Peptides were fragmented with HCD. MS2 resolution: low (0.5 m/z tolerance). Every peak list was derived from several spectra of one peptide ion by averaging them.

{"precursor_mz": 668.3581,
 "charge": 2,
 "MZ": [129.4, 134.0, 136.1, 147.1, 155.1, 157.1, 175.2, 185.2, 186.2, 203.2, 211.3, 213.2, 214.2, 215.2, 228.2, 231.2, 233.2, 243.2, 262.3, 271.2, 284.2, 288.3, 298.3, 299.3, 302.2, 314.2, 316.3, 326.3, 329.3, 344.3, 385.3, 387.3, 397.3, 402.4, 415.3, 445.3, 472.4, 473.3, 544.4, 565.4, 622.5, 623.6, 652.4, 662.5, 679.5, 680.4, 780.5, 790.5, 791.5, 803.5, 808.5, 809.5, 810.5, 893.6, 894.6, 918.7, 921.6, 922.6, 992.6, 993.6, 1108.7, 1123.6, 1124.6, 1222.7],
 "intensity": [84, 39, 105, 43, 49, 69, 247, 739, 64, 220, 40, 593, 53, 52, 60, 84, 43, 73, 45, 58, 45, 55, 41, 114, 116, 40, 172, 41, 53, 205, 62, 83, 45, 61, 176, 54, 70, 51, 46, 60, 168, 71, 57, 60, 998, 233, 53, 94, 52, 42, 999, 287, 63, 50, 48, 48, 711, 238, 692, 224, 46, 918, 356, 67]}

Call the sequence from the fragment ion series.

In neutral form, the 2+ precursor at m/z 668.3581 has a mass of 1334.702 Da.

y ions in order from the C-terminus, measured from water plus a proton (19.018):
y1 175.2: +156.2 = R
y2 288.3: +113.1 = L/I
y3 402.4: +114.1 = N
y4 565.4: +163.0 = Y
y5 622.5: +57.1 = G
y6 679.5: +57.0 = G
y7 808.5: +129.0 = E
y8 921.6: +113.1 = L/I
y9 992.6: +71.0 = A
y10 1123.6: +131.0 = M
y11 1222.7: +99.1 = V
Last y ion to MH+: 113.0 = L/I

The b ladder begins at 1.007 (a proton) and is read from the N-terminus:
b2 213.2: +212.2 = a gap that may be D + P, or L/I + V (this step gives no order)
b3 344.3: +131.1 = M
b4 415.3: +71.0 = A

We match the spectrum to IVMALEGGYNLR, calculated mass 1334.702 Da. The mass differences alone cannot distinguish L from I.

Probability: 0.99
Assigned peaks: 175.2 [y1]; 288.3 [y2]; 402.4 [y3]; 565.4 [y4]; 622.5 [y5]; 679.5 [y6]; 808.5 [y7]; 921.6 [y8]; 992.6 [y9]; 1123.6 [y10]; 1222.7 [y11]; 213.2 [b2]; 344.3 [b3]; 415.3 [b4]; 157.1 [y1-H2O]; 271.2 [y2-NH3]; 385.3 [y3-NH3]; 662.5 [y6-NH3]; 790.5 [y7-H2O]; 326.3 [b3-H2O]; 397.3 [b4-H2O]; 185.2 [a2]; 316.3 [a3]; 387.3 [a4]; 136.1 [imm. Y]; 623.6 [y5 M+1]; 680.4 [y6 M+1]; 809.5 [y7 M+1]; 922.6 [y8 M+1]; 993.6 [y9 M+1]; 1124.6 [y10 M+1]